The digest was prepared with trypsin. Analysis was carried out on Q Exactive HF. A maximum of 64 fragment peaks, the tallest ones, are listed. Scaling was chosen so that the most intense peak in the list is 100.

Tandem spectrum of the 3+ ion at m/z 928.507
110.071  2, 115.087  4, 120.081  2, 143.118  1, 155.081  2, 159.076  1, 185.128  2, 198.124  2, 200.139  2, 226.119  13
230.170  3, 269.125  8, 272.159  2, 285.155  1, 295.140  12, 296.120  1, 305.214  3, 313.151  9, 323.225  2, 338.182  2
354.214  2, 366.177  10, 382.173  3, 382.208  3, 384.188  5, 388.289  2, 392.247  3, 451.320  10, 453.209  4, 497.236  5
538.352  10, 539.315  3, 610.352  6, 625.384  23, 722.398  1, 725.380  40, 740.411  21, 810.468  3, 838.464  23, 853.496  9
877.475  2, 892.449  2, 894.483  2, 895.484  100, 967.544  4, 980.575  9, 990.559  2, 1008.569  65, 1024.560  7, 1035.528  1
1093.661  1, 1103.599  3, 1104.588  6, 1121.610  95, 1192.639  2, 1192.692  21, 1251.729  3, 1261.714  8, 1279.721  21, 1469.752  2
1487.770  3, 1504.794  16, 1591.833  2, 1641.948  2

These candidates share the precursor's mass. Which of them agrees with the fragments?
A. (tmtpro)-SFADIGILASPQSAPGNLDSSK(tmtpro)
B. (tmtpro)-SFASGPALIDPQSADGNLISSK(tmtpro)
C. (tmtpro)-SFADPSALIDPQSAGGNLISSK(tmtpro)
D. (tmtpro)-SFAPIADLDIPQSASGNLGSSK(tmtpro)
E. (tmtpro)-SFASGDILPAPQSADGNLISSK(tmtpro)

(tmtpro)-SFADIGILASPQSAPGNLDSSK(tmtpro), listed as A. The b and y ions that match come to 20 for A, 6 for B, 7 for C, 6 for D and 8 for E.

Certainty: confident, 99%
Explained peaks:
895.48	b6
1121.61	y8
1008.57	b7
725.38	b4
838.46	b5
625.38	y3
1192.69	b9
740.41	y4
1279.72	b10
1504.79	y12
226.12	internal PQ
295.14	internal SPQ-H2O
451.32	y1
538.35	y2
853.50	y5
313.15	internal SPQ
980.58	a7
1261.71	b10-H2O
269.13	internal PGN
1024.56	y7
610.35	b3
1104.59	y8-NH3
497.24	internal PGNLD
384.19	internal ASPQ
967.54	y6
392.25	b1
539.32	b2
305.21	whole tag
1251.73	a10
1487.77	y12-NH3
382.21	internal PGNL
1103.60	y8-H2O
810.47	a5
198.12	internal PQ-CO
1192.64	y9
120.08	imm(F)
1591.83	y13
877.48	b6-H2O
272.16	internal LAS
990.56	b7-H2O
155.08	internal PG
185.13	internal LA
722.40	y4-H2O
159.08	internal AS
285.16	internal GNL